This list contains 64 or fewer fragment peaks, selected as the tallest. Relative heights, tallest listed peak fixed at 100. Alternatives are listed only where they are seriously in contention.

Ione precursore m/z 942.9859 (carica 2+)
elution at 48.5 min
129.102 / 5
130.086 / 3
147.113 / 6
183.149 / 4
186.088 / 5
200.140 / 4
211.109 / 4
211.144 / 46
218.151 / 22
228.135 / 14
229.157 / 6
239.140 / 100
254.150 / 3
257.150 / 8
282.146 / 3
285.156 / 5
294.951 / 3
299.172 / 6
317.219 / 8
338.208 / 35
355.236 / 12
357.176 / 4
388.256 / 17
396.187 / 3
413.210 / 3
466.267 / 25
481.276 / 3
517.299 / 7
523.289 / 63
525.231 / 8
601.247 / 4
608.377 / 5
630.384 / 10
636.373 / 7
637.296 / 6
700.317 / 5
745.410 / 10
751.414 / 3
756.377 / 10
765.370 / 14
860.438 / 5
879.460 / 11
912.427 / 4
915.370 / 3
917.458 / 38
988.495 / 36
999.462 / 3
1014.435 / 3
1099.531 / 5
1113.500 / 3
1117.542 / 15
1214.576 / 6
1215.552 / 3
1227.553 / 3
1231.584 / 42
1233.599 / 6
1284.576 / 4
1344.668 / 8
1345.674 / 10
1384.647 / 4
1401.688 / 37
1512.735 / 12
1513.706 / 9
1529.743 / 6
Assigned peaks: 147.113 = y1; 218.151 = y2; 317.219 = y3; 388.256 = y4; 517.299 = y5; 630.384 = y6; 745.410 = y7; 860.438 = y8; 917.458 = y9; 988.495 = y10; 1117.542 = y11; 1231.584 = y12; 1344.668 = y13; 1401.688 = y14; 1529.743 = y15; 257.150 = b2; 129.102 = y1-H2O; 130.086 = y1-NH3; 200.140 = y2-H2O; 1099.531 = y11-H2O; 756.377 = y15-H2O 2+; 239.140 = b2-H2O; 338.208 = b3-H2O; 466.267 = b4-H2O; 523.289 = b5-H2O; 636.373 = b6-H2O; 879.460 = b8-H2O; 229.157 = a2; 186.088 = int. QG; 228.135 = int. VQ; 285.156 = int. VQG; 299.172 = int. QGL; 357.176 = int. LNE; 1345.674 = y13 M+1
Ranking:
1) [Acetyl]-TLVQGLNEAGDDLEAVAK: very strong
Chemical formula: C80H133N21O31; Taxon: Homo sapiens; Neutral mass: 1883.957 Da; Residues the ladder does not order: T1-L2

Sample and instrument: Species of origin: Homo sapiens. Fragmentation technique: HCD.